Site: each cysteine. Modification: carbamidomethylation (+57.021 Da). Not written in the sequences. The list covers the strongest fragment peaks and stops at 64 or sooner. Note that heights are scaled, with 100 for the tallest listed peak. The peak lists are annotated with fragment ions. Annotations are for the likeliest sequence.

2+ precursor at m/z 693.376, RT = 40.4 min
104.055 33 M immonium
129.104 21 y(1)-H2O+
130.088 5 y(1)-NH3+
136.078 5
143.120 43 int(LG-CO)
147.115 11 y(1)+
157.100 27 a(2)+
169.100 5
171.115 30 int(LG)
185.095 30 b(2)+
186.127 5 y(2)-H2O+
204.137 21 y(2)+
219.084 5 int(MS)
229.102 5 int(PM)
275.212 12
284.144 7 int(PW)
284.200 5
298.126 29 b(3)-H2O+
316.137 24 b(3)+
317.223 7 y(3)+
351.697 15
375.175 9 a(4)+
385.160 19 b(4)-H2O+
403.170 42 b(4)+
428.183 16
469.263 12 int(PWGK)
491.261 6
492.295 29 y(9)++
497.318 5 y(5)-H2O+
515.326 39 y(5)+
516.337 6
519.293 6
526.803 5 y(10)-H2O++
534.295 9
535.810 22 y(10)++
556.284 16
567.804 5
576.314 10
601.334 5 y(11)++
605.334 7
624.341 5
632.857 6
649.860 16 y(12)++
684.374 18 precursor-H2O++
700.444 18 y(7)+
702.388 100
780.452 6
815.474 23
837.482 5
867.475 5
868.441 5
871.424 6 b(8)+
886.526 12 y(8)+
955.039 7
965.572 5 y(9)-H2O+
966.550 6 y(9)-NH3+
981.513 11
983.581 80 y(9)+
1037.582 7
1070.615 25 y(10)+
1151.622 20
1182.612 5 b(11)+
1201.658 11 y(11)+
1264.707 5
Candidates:
#1 SPMSPWGKPTLGK - 99%
PTMs: none
Molecular formula: C63H100N16O17S
Share of listed intensity explained: 68%
Bond coverage: 10 of 12
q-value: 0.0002
Taxon: Brochothrix thermosphacta
Residues whose order the peaks leave open: G7-K8, P9-T10

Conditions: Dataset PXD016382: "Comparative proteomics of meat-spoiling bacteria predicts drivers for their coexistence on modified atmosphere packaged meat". Recorded for this sample: material: bacterial cells; medium: meat simulation medium; time: exponential growth phase. The proteins underwent trypsin digestion. Measured on Q Exactive HF-X (HCD).